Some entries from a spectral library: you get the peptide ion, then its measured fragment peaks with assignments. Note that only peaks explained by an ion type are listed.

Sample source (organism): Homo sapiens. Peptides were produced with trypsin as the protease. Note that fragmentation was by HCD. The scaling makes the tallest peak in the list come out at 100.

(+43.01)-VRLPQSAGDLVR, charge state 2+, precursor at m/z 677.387
112.088 3 imm(R-NH3)
115.088 10 a(1)
143.082 4 b(1)
158.094 4 y(1)-NH3
175.120 46 y(1)
226.120 4 int. PQ
257.163 11 y(2)-NH3
282.157 27 b(2)-NH3
299.184 30 b(2)
367.245 3 int. RLP
370.247 3 y(3)-NH3
384.272 3 a(3)
387.273 84 y(3)
395.243 3 b(3)-NH3
412.270 13 b(3)
463.244 5 y(9)-NH3++
471.757 18 y(9)++
484.256 11 b(9)++
528.298 8 y(10)++
540.793 3 b(10)++
556.242 5 int. PQSAGD
559.324 4 y(5)
606.348 4 y(11)++
630.358 3 y(6)
637.383 4 b(5)
668.381 19 prec-H2O++
668.883 25 prec-NH3++
717.389 13 y(7)
795.448 3 b(7)
942.507 64 y(9)
967.502 100 b(9)
1055.588 22 y(10)
1080.581 21 b(10)
1151.663 10 a(11)
1179.654 22 b(11)
Certainty: 0.99

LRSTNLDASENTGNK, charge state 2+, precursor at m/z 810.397
102.055 5 imm(E)
129.102 93 y(1)-H2O
130.086 22 y(1)-NH3
147.113 34 y(1)
216.098 10 int. TN
217.082 7 int. SE
244.129 14 y(2)-NH3
253.166 26 b(2)-NH3
261.155 38 y(2)
270.192 13 b(2)
301.151 7 y(3)-NH3
318.177 44 y(3)
402.199 8 y(4)-NH3
419.224 31 y(4)
458.275 5 b(4)
516.242 7 y(5)-NH3
533.266 33 y(5)
572.316 16 b(5)
642.812 6 b(12)-H2O++
657.406 13 a(6)
662.309 11 y(6)
685.399 23 b(6)
749.343 17 y(7)
800.425 100 b(7)
801.893 99 prec-NH3++
820.378 43 y(8)
871.461 34 b(8)
930.500 5 a(9)
935.404 16 y(9)
940.481 8 b(9)-H2O
958.492 24 b(9)
1059.544 15 a(10)
1087.537 46 b(10)
1173.580 6 a(11)
1201.580 34 b(11)
1302.628 19 b(12)
1342.620 6 b(13)-NH3
1350.616 12 y(13)
1359.653 21 b(13)
1473.687 23 b(14)
1474.683 40 b(14) M+1
Certainty: 0.90

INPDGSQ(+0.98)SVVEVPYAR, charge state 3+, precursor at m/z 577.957
175.119 8 y(1)
200.139 3 a(2)
201.124 6 int. VE-CO
211.108 7 b(2)-NH3
213.087 3 int. PD
228.134 16 b(2)
229.118 15 int. VE
233.128 3 int. PY-CO
246.156 1 y(2)
253.640 14 y(4)++
261.123 2 int. PY
270.108 5 int. PDG
303.174 3 y(5)++
328.186 2 int. VVE
332.161 2 int. PYA
357.141 4 int. PDGS
409.218 7 y(3)
486.184 9 int. PDGSQ(+0.98)
489.247 11 y(4)-NH3
506.273 100 y(4)
566.257 1 b(6)-H2O
567.247 1 b(6)-NH3
573.218 6 int. PDGSQ(+0.98)S
584.269 2 b(6)
605.340 38 y(5)
695.301 1 b(7)-H2O
713.311 5 b(7)
716.373 6 y(6)-H2O
734.383 58 y(6)
752.866 1 y(14)++
782.332 12 b(8)-H2O
800.339 8 b(8)
833.451 40 y(7)
882.390 7 b(9)-NH3
899.414 8 b(9)
932.526 4 y(8)
1019.555 5 y(9)
Certainty: 0.99